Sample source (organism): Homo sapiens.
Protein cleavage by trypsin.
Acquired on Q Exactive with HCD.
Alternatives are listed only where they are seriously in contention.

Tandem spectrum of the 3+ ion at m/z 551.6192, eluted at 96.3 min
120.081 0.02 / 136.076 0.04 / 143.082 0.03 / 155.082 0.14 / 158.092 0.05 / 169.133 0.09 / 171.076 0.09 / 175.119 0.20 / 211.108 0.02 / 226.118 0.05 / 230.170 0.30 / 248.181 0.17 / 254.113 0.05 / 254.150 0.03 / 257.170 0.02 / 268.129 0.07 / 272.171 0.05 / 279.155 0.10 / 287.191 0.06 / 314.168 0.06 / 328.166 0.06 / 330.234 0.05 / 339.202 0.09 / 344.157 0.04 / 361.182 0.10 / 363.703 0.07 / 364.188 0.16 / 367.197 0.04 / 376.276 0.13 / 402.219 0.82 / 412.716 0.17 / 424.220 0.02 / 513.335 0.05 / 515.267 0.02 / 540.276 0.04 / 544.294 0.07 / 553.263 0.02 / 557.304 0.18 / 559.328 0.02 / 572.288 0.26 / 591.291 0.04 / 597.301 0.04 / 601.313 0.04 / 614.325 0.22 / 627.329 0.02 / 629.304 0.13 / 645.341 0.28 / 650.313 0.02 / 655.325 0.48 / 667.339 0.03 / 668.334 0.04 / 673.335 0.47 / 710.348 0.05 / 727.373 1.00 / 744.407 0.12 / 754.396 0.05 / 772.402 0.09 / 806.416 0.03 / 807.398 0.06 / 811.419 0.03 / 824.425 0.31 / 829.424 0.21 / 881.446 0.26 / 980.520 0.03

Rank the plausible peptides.
(tmt)-GDP(ox)GTVGPP(ox)GPVGER - fairly confident, 90%

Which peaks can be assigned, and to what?
143.08 (internal P(ox)G-CO); 155.08 (internal GP); 158.09 (y1-NH3); 171.08 (internal P(ox)G); 175.12 (y1); 211.11 (internal PP(ox)); 230.17 (whole tag); 254.15 (internal VGP); 268.13 (internal GPP(ox)); 279.16 (y5++); 287.19 (b1); 344.16 (y3-NH3); 361.18 (y3); 364.19 (y7++); 367.20 (internal VGPP(ox)); 402.22 (b2); 412.72 (y8++); 424.22 (internal P(ox)GPVG); 515.27 (b3); 540.28 (y5-NH3); 544.29 (a4); 553.26 (internal P(ox)GPVGE); 557.30 (y5); 572.29 (b4); 597.30 (y6-NH3); 614.33 (y6); 645.34 (a5); 655.33 (b5-H2O); 673.34 (b5); 710.35 (y7-NH3); 727.37 (y7); 744.41 (a6); 754.40 (b6-H2O); 772.40 (b6); 806.42 (y8-H2O); 807.40 (y8-NH3); 811.42 (b7-H2O); 824.43 (y8); 829.42 (b7); 881.45 (y9); 980.52 (y10)

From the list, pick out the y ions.
y1, y3, y5, y6, y7, y8, y9 and y10.

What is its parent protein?
Collagen alpha-2(V) chain (COL5A2, P05997), residues 507 to 521.

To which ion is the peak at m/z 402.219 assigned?
For m/z 402.219, the assignment is b2: the first 2 residues (GD), charge 1+.